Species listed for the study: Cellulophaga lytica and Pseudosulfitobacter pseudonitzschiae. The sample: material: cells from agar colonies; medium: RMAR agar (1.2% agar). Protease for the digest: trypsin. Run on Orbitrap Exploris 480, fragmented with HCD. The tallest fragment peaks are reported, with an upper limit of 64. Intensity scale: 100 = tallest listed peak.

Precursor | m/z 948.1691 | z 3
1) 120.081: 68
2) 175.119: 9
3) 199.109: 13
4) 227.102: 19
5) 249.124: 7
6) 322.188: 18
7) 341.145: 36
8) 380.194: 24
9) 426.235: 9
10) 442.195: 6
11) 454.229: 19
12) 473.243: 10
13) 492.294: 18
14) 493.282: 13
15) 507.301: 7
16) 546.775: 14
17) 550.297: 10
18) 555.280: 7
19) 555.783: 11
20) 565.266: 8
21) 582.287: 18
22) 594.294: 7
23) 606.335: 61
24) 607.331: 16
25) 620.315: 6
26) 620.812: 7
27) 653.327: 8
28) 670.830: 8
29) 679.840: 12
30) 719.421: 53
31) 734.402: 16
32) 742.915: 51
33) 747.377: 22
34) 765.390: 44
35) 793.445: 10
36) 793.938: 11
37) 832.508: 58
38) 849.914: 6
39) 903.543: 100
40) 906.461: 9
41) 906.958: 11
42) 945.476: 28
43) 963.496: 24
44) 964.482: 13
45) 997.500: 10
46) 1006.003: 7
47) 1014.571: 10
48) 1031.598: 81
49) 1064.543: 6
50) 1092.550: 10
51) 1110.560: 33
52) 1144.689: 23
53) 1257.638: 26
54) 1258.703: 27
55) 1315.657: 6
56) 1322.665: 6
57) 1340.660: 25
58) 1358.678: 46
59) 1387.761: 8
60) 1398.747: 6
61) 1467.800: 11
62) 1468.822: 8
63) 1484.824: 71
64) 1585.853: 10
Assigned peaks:
- 175.12: y(1) +R
- 322.19: y(2) +F
- 492.29: y(4) +GI
- 606.34: y(5) +N
- 719.42: y(6) +I
- 832.51: y(7) +L
- 903.54: y(8) +A
- 1031.60: y(9) +Q
- 1144.69: y(10) +L
- 1387.76: y(12) +EN
- 1484.82: y(13) +P
- 742.92: y(13) 2+
- 1585.85: y(14) +T
- 793.45: y(14) 2+
- 380.19: b(3) +ELH
- 493.28: b(4) +L
- 550.30: b(5) +G
- 607.33: b(6) +G
- 765.39: b(8) +GT
- 963.50: b(10) +PT
- 1110.56: b(11) +F
- 555.78: b(11) 2+
- 1257.64: b(12) +F
- 1358.68: b(13) +T
- 679.84: b(13) 2+
- 849.91: b(16) 2+ +PEN
- 906.46: b(17) 2+ +L
- 1006.00: b(19) 2+ +QA
- 1014.57: y(9)-NH3
- 1467.80: y(13)-NH3
- 734.40: y(13)-NH3 2+
- 747.38: b(8)-H2O
- 945.48: b(10)-H2O
- 473.24: b(10)-H2O 2+
- 1092.55: b(11)-H2O
- 546.78: b(11)-H2O 2+
- 620.32: b(12)-H2O 2+
- 1340.66: b(13)-H2O
- 670.83: b(13)-H2O 2+
- 997.50: b(19)-NH3 2+
- 199.11: int(TP)
- 227.10: int(PE)
- 249.12: int(TF)
- 341.15: int(PEN)
- 442.20: int(TPEN)
- 454.23: int(PENL)
- 582.29: int(PENLQ)
- 594.29: int(PTFFT)
- 653.33: int(PENLQA)
- 120.08: Imm-F
- 620.81: b(12)-H2O 2+ M+1
- 906.96: b(17) 2+ M+1
Likeliest peptide: ELHLGGGTPTFFTPENLQALINGIFR, 0.98
Formula: C131H200N34O37
Monoisotopic mass: 2841.4814 Da
Share of listed intensity explained: 91%
Backbone bonds with an ion: 19 of 25
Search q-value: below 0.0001
Measured neutral mass: 2841.485 Da
Order not fixed by the main ion series: E1-H3, G7-T8, P9-T10, E15-N16, G23-I24